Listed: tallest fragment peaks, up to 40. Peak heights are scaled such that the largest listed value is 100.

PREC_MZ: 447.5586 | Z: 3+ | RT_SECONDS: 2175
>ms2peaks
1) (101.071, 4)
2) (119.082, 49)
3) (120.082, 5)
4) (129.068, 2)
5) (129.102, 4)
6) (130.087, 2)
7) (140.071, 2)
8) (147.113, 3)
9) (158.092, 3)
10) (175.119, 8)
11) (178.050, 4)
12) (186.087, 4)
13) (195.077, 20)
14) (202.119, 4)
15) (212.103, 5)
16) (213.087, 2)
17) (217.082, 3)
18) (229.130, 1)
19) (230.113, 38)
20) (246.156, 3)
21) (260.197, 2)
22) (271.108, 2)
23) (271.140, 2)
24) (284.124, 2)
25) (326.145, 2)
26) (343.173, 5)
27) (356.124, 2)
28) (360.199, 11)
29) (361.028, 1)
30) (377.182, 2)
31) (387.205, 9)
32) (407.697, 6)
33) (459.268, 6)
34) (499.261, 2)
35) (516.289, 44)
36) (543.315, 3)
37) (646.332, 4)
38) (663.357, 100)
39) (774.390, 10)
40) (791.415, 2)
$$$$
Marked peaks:
147.113	y1
260.197	y2
543.315	y5
129.102	y1-18
130.087	y1-17
101.071	imm. Q
Call: HATTGQAMPADLK
Posterior probability: 0.90
Modifications: none; Formula: C56H93N17O19S; Theoretical neutral mass: 1339.6554 Da; Error: -1.1 ppm; Matched intensity: 5%; Bonds covered: 3 of 12; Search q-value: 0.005; Protein match: Peptidyl-dipeptidase Dcp (dcp, D8DSV3); Position in protein: 524-536; Order not shown by the fragments: H1-M8, P9-D11
Apparently also in the isolation window: TQFGVNAR (2+), giving y1 175.119, b2 230.113, y2 246.156, y3 360.199, b3 377.182, y4 459.268, y5 516.289, y6 663.357, y7 791.415

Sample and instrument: The sample analysed here came from Segatella baroniae B14. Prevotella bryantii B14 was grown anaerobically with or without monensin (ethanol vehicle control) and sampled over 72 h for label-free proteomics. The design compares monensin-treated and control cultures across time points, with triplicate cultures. Sample details: strain: B14; material: cells; medium: M2-B. Enzymatic digestion was performed using trypsin. Fragment spectra were generated by HCD and measured on Q Exactive HF.